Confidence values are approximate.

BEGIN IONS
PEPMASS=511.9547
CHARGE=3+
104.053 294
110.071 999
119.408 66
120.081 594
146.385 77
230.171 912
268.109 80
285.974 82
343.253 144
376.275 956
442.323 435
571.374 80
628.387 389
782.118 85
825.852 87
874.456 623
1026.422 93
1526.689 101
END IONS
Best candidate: (tmt)-LVEGMDFHK(tmt) (confidence 99%)
Modified residues: a TMT 6/10/11-plex tag on the N-terminus and a TMT 6/10/11-plex tag on K9
Formula: C64[13C]8H114N14[15N]2O18S
Calculated mass: 1532.8427 Da
Bond coverage: 5 of 8
Taxon: Homo sapiens
Order taken from the database: E3-G4, M5-D6, F7-H8
Fragment annotation:
- 376.275: y1
- 343.253: b1
- 442.323: b2
- 628.387: b4
- 874.456: b6
- 104.053: imm M
- 110.071: imm H
- 120.081: imm F
- 230.171: tag ion

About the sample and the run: In terms of species, the sample is from Homo sapiens. Recorded for this sample: material: lysate mix of HEK293, K-562, HepG2 cells and placenta; method: kinobeads pull-down, TMT labelled. Protein cleavage by trypsin.